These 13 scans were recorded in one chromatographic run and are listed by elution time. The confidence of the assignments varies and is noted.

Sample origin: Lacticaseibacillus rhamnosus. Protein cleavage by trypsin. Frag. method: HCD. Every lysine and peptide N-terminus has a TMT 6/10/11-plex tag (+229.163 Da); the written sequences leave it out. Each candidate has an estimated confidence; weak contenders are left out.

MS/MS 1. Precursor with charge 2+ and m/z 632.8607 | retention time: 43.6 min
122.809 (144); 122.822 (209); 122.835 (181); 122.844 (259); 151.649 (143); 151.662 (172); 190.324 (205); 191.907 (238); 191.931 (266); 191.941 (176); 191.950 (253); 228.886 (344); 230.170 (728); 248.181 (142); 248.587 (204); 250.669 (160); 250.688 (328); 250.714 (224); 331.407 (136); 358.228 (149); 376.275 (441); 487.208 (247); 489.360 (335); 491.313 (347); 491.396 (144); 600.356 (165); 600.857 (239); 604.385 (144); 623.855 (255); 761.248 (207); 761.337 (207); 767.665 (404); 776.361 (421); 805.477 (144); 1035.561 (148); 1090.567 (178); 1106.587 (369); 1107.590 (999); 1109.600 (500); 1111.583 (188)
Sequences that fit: {"QSTDDLK": 0.65}
Marked peaks:
m/z 230.170: cleaved tag
m/z 376.275: y1
m/z 776.361: b5
m/z 489.360: y2
m/z 623.855: parent-H2O^2+
m/z 358.228: b1
m/z 604.385: y3

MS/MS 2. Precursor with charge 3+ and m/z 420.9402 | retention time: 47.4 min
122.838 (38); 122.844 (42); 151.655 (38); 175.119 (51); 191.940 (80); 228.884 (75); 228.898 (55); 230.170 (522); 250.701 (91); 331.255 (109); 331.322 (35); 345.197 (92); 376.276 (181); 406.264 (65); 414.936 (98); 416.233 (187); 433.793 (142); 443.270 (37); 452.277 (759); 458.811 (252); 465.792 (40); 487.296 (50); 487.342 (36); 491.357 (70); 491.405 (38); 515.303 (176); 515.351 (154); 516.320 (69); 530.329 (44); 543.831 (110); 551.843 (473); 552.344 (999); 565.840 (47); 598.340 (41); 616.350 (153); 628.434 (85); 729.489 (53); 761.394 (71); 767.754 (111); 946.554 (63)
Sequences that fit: {"DAVTLRK": 0.80}
Marked peaks:
m/z 230.170: cleaved tag
m/z 458.811: y6^2+
m/z 416.233: b2
m/z 376.276: y1
m/z 515.303: b3
m/z 515.351: y2-NH3
m/z 616.350: b4
m/z 414.936: parent-H2O^3+
m/z 345.197: b1
m/z 628.434: y3-NH3
m/z 729.489: y4-NH3
m/z 598.340: b4-H2O
m/z 443.270: b6^2+

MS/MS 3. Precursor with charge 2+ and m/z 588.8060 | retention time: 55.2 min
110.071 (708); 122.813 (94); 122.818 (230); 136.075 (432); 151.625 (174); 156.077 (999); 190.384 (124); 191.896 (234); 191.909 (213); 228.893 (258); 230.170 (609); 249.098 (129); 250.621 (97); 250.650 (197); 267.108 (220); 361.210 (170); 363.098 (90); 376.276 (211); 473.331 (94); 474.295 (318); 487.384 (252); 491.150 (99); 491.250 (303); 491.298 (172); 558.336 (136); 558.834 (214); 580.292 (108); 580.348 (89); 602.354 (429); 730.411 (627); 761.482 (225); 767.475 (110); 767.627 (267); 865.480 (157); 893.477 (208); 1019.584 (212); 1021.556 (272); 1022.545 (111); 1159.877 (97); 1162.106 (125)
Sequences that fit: unidentified

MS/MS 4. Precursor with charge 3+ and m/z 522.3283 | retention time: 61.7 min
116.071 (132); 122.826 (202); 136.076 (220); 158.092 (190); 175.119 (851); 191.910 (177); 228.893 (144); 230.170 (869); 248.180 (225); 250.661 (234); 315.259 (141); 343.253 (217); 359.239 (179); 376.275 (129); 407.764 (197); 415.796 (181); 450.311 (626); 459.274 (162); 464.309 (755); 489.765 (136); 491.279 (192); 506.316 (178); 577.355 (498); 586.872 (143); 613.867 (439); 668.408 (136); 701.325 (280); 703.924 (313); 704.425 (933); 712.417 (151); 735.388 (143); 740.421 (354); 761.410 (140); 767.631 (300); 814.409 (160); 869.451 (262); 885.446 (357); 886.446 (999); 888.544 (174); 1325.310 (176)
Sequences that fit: {"YNIDKPK": 0.30}
Marked peaks:
m/z 230.170: cleaved tag
m/z 464.309: y4-H2O^2+
m/z 136.076: imm(Y)
m/z 415.796: y3^2+
m/z 735.388: b4
m/z 586.872: y6^2+
m/z 376.275: y1

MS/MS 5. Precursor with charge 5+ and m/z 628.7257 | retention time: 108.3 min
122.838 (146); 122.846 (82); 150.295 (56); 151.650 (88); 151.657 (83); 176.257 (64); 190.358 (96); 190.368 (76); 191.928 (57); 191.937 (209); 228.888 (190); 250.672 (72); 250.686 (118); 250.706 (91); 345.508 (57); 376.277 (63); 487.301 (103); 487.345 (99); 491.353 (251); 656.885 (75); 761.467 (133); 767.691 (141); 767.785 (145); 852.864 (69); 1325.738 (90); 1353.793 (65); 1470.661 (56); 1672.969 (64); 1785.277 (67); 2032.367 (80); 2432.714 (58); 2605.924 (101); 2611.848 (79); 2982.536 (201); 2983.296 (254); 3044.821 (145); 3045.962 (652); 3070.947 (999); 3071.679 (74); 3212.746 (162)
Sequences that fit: none found

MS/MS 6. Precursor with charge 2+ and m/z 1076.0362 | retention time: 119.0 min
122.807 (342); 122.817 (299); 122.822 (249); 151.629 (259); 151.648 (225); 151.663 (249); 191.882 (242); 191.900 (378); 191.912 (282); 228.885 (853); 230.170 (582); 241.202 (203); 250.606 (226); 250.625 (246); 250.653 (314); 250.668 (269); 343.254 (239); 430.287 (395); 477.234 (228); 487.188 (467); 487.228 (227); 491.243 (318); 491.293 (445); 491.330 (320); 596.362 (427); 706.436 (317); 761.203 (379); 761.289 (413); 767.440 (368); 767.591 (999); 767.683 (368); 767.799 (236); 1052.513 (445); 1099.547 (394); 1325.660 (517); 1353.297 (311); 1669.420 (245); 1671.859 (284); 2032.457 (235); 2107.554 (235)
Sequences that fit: {"LSLYYDDPDEDGYK": 0.70}
Marked peaks:
m/z 230.170: cleaved tag
m/z 1052.513: y7
m/z 596.362: y3
m/z 430.287: b2
m/z 1099.547: b7
m/z 706.436: b4
m/z 343.254: b1

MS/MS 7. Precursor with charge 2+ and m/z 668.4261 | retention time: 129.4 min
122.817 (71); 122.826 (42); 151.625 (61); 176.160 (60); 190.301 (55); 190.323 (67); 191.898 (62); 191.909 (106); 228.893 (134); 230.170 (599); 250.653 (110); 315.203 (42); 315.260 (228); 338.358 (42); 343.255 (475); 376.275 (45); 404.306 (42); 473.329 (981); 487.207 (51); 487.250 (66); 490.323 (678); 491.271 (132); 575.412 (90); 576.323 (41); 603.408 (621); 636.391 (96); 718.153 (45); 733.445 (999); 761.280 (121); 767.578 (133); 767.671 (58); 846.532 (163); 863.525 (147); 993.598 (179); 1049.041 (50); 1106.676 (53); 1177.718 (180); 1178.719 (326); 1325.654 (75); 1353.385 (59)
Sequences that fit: {"IFLPYPK": 0.95}
Marked peaks:
m/z 733.445: y4
m/z 473.329: y2
m/z 490.323: b2
m/z 603.408: b3
m/z 230.170: cleaved tag
m/z 343.255: b1
m/z 315.260: a1
m/z 993.598: y6
m/z 846.532: y5
m/z 863.525: b5
m/z 636.391: y3
m/z 575.412: a3
m/z 376.275: y1

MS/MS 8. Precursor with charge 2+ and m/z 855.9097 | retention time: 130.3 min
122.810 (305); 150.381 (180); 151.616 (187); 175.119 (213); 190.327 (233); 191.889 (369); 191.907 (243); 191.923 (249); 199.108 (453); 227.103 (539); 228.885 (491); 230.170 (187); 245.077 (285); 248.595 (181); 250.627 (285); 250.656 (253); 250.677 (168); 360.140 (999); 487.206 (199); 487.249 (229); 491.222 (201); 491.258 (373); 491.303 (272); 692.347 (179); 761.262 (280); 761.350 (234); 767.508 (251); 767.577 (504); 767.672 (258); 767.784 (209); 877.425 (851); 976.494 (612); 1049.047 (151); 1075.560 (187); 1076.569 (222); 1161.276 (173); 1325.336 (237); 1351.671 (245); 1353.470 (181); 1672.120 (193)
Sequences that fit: {"AFEDGQVVFEPED": 0.80}
Marked peaks:
m/z 360.140: y3
m/z 877.425: b6
m/z 976.494: b7
m/z 245.077: y2-H2O
m/z 1351.671: b10
m/z 1076.569: b8 isotope
m/z 230.170: cleaved tag
m/z 1075.560: b8
m/z 692.347: b4

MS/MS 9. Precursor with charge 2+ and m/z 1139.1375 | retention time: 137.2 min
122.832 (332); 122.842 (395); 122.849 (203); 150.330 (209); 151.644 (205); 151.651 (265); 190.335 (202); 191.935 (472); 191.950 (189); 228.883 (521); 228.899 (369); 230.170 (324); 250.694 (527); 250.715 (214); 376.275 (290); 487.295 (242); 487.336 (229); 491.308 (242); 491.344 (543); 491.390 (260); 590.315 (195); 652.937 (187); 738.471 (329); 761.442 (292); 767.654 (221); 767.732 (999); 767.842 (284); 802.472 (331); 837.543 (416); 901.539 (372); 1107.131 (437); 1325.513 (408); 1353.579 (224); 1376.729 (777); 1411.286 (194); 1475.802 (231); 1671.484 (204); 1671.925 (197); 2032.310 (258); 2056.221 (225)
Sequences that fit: {"AM[Oxidation]AAVLVPGDNDEILFK": 0.50}
Marked peaks:
m/z 1376.729: y10
m/z 1107.131: parent-CH4SO^2+
m/z 837.543: b7-CH4SO
m/z 901.539: b7
m/z 802.472: b6
m/z 738.471: b6-CH4SO
m/z 230.170: cleaved tag
m/z 376.275: y1
m/z 1475.802: y11
m/z 590.315: b4

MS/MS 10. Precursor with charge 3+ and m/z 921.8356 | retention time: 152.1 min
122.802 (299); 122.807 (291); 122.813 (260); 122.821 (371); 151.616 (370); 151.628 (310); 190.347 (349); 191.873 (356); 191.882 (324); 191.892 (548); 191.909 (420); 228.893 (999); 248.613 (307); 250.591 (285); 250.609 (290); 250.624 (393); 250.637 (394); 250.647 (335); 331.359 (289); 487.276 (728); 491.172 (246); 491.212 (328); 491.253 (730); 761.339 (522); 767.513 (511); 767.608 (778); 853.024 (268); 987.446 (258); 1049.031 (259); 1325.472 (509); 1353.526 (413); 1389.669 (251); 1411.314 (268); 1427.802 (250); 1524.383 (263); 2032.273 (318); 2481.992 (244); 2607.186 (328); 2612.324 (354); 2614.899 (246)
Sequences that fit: unidentified

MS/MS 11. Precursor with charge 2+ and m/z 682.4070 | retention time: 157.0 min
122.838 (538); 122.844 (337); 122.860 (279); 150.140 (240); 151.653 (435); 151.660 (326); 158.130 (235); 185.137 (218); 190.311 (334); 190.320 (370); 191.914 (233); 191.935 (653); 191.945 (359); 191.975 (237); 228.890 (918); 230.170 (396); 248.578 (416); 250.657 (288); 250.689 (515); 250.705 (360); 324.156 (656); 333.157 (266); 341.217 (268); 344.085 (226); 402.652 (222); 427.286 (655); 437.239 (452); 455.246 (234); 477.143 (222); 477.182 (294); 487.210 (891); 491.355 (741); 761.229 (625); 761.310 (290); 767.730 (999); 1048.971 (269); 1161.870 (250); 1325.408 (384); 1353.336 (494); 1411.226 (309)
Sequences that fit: no confident match

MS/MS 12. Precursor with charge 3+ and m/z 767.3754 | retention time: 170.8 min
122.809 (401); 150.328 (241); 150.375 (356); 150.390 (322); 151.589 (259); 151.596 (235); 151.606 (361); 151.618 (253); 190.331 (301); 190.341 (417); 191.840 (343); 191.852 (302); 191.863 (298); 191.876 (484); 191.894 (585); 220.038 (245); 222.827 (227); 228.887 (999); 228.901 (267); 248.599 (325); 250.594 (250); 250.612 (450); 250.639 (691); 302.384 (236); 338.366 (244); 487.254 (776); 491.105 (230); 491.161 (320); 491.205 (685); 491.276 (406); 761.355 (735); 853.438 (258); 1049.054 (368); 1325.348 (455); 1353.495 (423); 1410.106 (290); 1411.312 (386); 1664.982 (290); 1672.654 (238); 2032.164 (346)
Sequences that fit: none found

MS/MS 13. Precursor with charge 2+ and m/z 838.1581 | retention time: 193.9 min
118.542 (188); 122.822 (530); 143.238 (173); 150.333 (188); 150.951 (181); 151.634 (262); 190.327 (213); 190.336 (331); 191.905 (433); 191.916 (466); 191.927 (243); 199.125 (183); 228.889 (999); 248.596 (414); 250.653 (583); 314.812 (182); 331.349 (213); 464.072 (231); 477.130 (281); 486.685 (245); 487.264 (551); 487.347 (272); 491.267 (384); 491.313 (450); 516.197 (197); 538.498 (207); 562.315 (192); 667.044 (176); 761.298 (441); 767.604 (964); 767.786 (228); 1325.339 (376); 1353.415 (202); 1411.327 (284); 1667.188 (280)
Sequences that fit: unassigned